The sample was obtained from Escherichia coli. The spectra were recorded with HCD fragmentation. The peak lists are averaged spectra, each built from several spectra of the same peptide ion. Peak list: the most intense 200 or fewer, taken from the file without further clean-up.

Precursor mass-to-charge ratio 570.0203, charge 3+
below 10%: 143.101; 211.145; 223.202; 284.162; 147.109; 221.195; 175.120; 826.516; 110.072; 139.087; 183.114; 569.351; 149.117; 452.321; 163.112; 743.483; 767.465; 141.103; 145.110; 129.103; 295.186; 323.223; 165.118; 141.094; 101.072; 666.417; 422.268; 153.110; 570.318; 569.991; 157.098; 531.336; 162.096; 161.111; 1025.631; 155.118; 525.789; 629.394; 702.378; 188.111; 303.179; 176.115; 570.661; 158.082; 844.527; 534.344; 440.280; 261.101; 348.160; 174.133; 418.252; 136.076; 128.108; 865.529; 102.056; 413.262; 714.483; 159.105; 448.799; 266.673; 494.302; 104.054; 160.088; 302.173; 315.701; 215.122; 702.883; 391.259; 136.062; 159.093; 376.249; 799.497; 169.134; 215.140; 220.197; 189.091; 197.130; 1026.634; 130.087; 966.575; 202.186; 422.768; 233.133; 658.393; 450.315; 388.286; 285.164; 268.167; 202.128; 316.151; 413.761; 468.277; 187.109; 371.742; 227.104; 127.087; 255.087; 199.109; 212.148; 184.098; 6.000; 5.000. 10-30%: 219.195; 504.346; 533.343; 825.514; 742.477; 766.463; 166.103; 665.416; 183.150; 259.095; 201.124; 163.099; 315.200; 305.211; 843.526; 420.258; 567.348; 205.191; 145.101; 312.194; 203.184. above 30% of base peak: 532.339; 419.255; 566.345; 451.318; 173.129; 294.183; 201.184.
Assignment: [iTRAQ8plex]-NIPLTVTVDK[iTRAQ8plex]
How sure: confident, 99%
Elemental formula: C63[13C]14H134N18[15N]2O22; Calculated mass: 1707.0392 Da; Explained intensity: 61%; Bonds covered: 9 of 9; Protein match: Probable protease SohB (sohB, P0AG14); Residues: 165-174
Peak labels: [(173.129, "internal-TV-CO"), (174.133, "internal-TV-CO 13C"), (183.114, "internal-TV-H2O"), (183.150, "internal-IP-CO"), (197.130, "internal-LT-H2O"), (201.124, "internal-TV"), (202.128, "internal-TV 13C"), (211.145, "internal-IP"), (212.148, "internal-IP 13C"), (215.140, "internal-LT"), (284.162, "internal-TVT-H2O"), (285.164, "internal-TVT-H2O 13C"), (294.183, "internal-PLT-H2O"), (295.186, "internal-PLT-H2O 13C"), (302.173, "internal-TVT"), (305.211, "intact tag"), (312.194, "internal-PLT"), (316.151, "internal-TVD"), (391.259, "a1"), (419.255, "b1"), (420.258, "b1 13C"), (451.318, "y1"), (452.321, "y1 13C"), (504.346, "a2"), (531.336, "y7-H2O 2+"), (532.339, "b2"), (533.343, "b2 13C"), (534.344, "b2 13C2"), (566.345, "y2"), (567.348, "y2 13C"), (629.394, "b3"), (665.416, "y3"), (666.417, "y3 13C"), (714.483, "a4"), (742.477, "b4"), (743.483, "b4 13C"), (766.463, "y4"), (767.465, "y4 13C"), (825.514, "b5-H2O"), (826.516, "b5-H2O 13C"), (843.526, "b5"), (844.527, "b5 13C"), (865.529, "y5"), (966.575, "y6"), (1025.631, "b7-H2O"), (1026.634, "b7-H2O 13C")]